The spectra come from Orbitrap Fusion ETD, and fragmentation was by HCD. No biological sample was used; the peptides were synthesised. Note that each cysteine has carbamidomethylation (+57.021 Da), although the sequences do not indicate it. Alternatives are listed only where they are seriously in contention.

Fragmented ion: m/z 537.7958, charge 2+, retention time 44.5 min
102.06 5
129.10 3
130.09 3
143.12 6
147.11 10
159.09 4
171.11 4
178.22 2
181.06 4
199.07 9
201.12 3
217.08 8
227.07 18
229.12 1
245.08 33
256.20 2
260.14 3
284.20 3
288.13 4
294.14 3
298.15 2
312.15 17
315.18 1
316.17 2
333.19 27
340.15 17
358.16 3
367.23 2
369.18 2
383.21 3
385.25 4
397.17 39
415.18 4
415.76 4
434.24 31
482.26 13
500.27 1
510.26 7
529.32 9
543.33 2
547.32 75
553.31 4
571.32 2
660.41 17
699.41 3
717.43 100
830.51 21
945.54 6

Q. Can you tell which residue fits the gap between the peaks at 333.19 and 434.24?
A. Gap: 101.05 | Match: threonine (T) | Residue mass: 101.05

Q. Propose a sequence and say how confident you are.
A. {"EDIGILTWK": 0.99}

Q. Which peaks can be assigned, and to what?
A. 147.11 is y1 +K, 333.19 is y2 +W, 434.24 is y3 +T, 547.32 is y4 +L, 660.41 is y5 +I, 717.43 is y6 +G, 830.51 is y7 +I, 415.76 is y7(2+), 945.54 is y8 +D, 245.08 is b2 +ED, 358.16 is b3 +I, 415.18 is b4 +G, 129.10 is y1-18, 130.09 is y1-17, 315.18 is y2-18, 316.17 is y2-17, 529.32 is y4-18, 699.41 is y6-18, 227.07 is b2-18, 340.15 is b3-18, 397.17 is b4-18, 510.26 is b5-18, 102.06 is a1, 217.08 is a2, 143.12 is int IG-28, 171.11 is int IG, 201.12 is int DI-28, 229.12 is int DI, 260.14 is int TW-28, 284.20 is int IGI, 288.13 is int TW, 385.25 is int GILT, 159.09 is immonium W

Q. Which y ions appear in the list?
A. y1, y2, y3, y4, y5, y6, y7 and y8.